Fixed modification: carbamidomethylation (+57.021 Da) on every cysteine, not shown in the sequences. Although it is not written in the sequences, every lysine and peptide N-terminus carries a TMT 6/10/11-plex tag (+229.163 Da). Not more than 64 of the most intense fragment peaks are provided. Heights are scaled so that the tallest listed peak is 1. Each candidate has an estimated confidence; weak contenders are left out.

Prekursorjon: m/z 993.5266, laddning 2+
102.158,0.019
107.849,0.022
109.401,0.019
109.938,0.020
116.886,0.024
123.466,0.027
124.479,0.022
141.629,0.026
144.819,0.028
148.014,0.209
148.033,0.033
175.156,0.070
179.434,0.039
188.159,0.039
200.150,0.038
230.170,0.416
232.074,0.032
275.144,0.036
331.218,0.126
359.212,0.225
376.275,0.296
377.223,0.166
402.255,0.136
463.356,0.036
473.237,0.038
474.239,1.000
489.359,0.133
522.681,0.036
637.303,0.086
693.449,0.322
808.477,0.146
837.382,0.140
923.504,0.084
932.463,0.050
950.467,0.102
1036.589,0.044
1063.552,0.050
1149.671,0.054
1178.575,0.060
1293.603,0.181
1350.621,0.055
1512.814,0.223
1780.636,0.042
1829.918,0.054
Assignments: tag ion = 230.170; a1 = 331.218; b1 = 359.212; y1 = 376.275; b2 = 474.239; y2 = 489.359; b3 = 637.303; y4 = 693.449; y5 = 808.477; b5 = 837.382; y6 = 923.504; b6-H2O = 932.463; b6 = 950.467; y7 = 1036.589; b7 = 1063.552; y8 = 1149.671; b8 = 1178.575; b9 = 1293.603; b10 = 1350.621; y11 = 1512.814
Shortlist:
1. EN[+0.9840]YAELLDDGFLK [confident, 99%]
PTMs: deamidation on N2 | Molecular formula: C85[13C]8H142N16[15N]2O29 | Error: -0.6 ppm | Share of listed intensity explained: 76% | Protein: Collagen alpha-1(VI) chain (Col6a1, Q04857) | Position in protein: 788-800 | Protein's organism: Mus musculus | Observed mass: 1985.039 Da

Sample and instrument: Sample from Mus musculus. Experimental condition: strain: C57BL/6J; genotype: wild type. Protease for the digest: trypsin. Acquisition was done on Orbitrap Fusion Lumos.